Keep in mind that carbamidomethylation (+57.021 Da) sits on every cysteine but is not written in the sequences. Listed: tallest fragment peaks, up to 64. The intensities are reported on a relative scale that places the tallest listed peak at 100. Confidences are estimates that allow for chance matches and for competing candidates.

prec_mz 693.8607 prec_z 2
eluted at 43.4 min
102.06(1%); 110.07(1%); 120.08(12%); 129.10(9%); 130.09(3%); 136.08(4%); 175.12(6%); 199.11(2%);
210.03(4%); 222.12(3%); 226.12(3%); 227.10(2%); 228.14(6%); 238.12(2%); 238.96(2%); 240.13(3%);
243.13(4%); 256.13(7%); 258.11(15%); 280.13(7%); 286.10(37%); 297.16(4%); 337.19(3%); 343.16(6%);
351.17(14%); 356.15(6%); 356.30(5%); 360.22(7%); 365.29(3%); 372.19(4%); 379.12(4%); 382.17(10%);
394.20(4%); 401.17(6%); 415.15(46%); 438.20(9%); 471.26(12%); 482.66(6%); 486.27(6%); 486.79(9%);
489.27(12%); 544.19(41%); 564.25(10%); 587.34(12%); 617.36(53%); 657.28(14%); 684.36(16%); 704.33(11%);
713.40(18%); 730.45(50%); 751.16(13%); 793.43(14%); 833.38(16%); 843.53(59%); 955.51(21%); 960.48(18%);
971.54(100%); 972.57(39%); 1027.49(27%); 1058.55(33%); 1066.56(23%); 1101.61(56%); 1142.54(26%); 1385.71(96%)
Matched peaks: 102.06 (imm E); 129.10 (y1-H2O); 130.09 (y1-NH3); 243.13 (int EL); 258.11 (a3); 286.10 (b3); 343.16 (int ENV); 360.22 (y3); 372.19 (int KEN); 415.15 (b4); 471.26 (y4-H2O); 486.79 (y8++); 489.27 (y4); 544.19 (b5); 617.36 (y5); 657.28 (b6); 730.45 (y6); 843.53 (y7); 972.57 (y8); 1027.49 (b9); 1101.61 (y9)
Sequence: (fo)-ADAEELLKENVK
Probability correct: 90%
Alternatives: none found
Molecular formula: C59H99N15O23 | Precursor mass error: +2.2 ppm | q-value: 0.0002

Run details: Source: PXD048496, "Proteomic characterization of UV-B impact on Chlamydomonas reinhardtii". The sample is from Chlamydomonas reinhardtii. Recorded for this sample: material: cells, membrane-enriched pellet; treatment: control (UV-B blocked); time: 16 h; medium: High Salt Medium. The protease used was trypsin. Instrument = Q Exactive HF.